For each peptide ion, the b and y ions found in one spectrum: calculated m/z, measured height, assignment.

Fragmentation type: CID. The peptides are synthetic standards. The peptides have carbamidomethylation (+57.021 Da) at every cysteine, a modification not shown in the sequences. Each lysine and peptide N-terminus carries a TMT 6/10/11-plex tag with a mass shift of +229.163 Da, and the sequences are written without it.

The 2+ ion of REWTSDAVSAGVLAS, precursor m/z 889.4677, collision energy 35
peak 386.2713 I=200 b1+
peak 515.3139 I=300 b2+
peak 538.2722 I=300 b7++
peak 587.8063 I=700 b8++
peak 604.3301 I=100 y7+
peak 631.3223 I=500 b9++
peak 666.8409 I=900 b10++
peak 695.3516 I=7798 b11++
peak 701.3932 I=300 b3+
peak 744.8859 I=10000 b12++
peak 774.4356 I=200 y9+
peak 801.4279 I=6499 b13++
peak 802.4409 I=3601 b4+
peak 836.9464 I=5898 b14++
peak 1004.4999 I=2800 b6+
peak 1075.5370 I=500 b7+
peak 1174.6053 I=1300 b8+
peak 1261.6375 I=300 b9+
peak 1332.6746 I=400 b10+
peak 1389.6960 I=400 b11+
peak 1488.7644 I=600 b12+

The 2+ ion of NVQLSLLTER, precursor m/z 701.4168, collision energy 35
peak 304.1616 I=400 y2+
peak 316.1923 I=1801 y5++
peak 344.2131 I=7798 b1+
peak 359.7083 I=500 y6++
peak 405.2092 I=1500 y3+
peak 416.2504 I=600 y7++
peak 443.2816 I=5200 b2+
peak 518.2933 I=1400 y4+
peak 529.8138 I=100 y9++
peak 571.3401 I=10000 b3+
peak 631.3774 I=1200 y5+
peak 684.4242 I=5801 b4+
peak 718.4094 I=4500 y6+
peak 771.4562 I=4700 b5+
peak 831.4935 I=4500 y7+
peak 884.5403 I=6602 b6+
peak 959.5520 I=8999 y8+
peak 997.6243 I=7798 b7+
peak 1058.6205 I=6899 y9+
peak 1098.6720 I=2200 b8+
peak 1227.7146 I=4500 b9+

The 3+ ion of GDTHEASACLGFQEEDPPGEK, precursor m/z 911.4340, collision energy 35
peak 376.2757 I=500 y1+
peak 378.7263 I=1100 y5++
peak 402.2186 I=300 b2+
peak 420.7061 I=100 b6++
peak 464.2221 I=100 b7++
peak 503.2663 I=100 b3+
peak 505.3183 I=200 y2+
peak 562.3398 I=300 y3+
peak 565.2823 I=200 y8++
peak 579.7560 I=400 b9++
peak 636.2980 I=300 b10++
peak 640.3252 I=200 b4+
peak 659.3926 I=900 y4+
peak 664.8088 I=900 b11++
peak 702.8459 I=200 y10++
peak 731.3566 I=200 y11++
peak 738.3430 I=800 b12++
peak 756.4453 I=6802 y5+
peak 769.3678 I=300 b5+
peak 787.8986 I=200 y12++
peak 802.3723 I=900 b13++
peak 840.4049 I=700 b6+
peak 866.8936 I=1500 b14++
peak 867.9139 I=200 y13++
peak 871.4723 I=800 y6+
peak 903.4325 I=100 y14++
peak 927.4370 I=100 b7+
peak 931.4149 I=1200 b15++
peak 988.9283 I=10000 b16++
peak 998.4741 I=300 b8+
peak 1000.5148 I=500 y7+
peak 1037.4547 I=500 b17++
peak 1085.9811 I=100 b18++
peak 1114.4918 I=200 b19++
peak 1129.5575 I=600 y8+
peak 1158.5048 I=300 b9+
peak 1179.0131 I=800 b20++
peak 1257.6160 I=300 y9+
peak 1271.5887 I=300 b10+
peak 1328.6102 I=100 b11+
peak 1461.7059 I=200 y11+
peak 1475.6786 I=200 b12+
peak 1976.8494 I=300 b16+

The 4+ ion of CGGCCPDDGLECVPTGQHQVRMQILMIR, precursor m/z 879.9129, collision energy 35
peak 447.2223 I=100 b2+
peak 504.2438 I=100 b3+
peak 530.8095 I=200 y8++
peak 603.3309 I=1000 y15+++
peak 636.3537 I=200 y16+++
peak 644.3730 I=300 y10++
peak 664.2744 I=500 b4+
peak 689.6973 I=200 y17+++
peak 712.9025 I=100 y11++
peak 732.7115 I=500 y18+++
peak 770.4061 I=200 y19+++
peak 773.4702 I=200 y6+
peak 776.9318 I=100 y12++
peak 789.4133 I=500 y20+++
peak 805.4425 I=500 y13++
peak 824.3051 I=2400 b5+
peak 827.7556 I=400 y21+++
peak 855.9664 I=400 y14++
peak 866.0980 I=200 y22+++
peak 871.7137 I=100 b21+++
peak 898.4489 I=400 y23+++
peak 904.5107 I=10000 y7+
peak 951.7924 I=200 y24+++
peak 1034.0422 I=2900 y17++
peak 1036.3848 I=400 b7+
peak 1098.5636 I=2300 y18++
peak 1114.8442 I=200 b27+++
peak 1151.4117 I=500 b8+
peak 1155.1056 I=200 y19++
peak 1183.6163 I=500 y20++
peak 1208.4332 I=800 b9+
peak 1241.1298 I=600 y21++
peak 1321.5172 I=300 b10+
peak 1347.1697 I=200 y23++
peak 1450.5598 I=200 b11+
peak 1709.6589 I=200 b13+
peak 1710.9254 I=100 y14+

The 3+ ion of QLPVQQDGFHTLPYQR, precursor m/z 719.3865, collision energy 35
peak 358.2288 I=1250 b1+
peak 471.3128 I=3750 b2+
peak 531.2800 I=3750 y8++
peak 559.7907 I=1875 y9++
peak 563.2936 I=10000 y4+
peak 568.3656 I=625 b3+
peak 667.4340 I=3125 b4+
peak 676.3777 I=5625 y5+
peak 690.3671 I=4062 b10++
peak 777.4254 I=5938 y6+
peak 795.4926 I=1875 b5+
peak 797.4330 I=5625 b12++
peak 843.4233 I=1250 y14++
peak 899.9654 I=938 y15++
peak 914.4843 I=2812 y7+
peak 923.5512 I=625 b6+
peak 927.4910 I=625 b14++
peak 1038.5781 I=5312 b7+
peak 1061.5527 I=312 y8+
peak 1095.5996 I=938 b8+
peak 1118.5741 I=625 y9+
peak 1233.6011 I=625 y10+
peak 1242.6680 I=2500 b9+

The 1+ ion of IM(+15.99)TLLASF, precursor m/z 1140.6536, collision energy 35
peak 343.2543 I=300 b1+
peak 490.2897 I=600 b2+
peak 591.3373 I=1400 b3+
peak 704.4214 I=4700 b4+
peak 798.4066 I=900 y7+
peak 817.5055 I=7402 b5+
peak 888.5426 I=10000 b6+
peak 975.5746 I=6201 b7+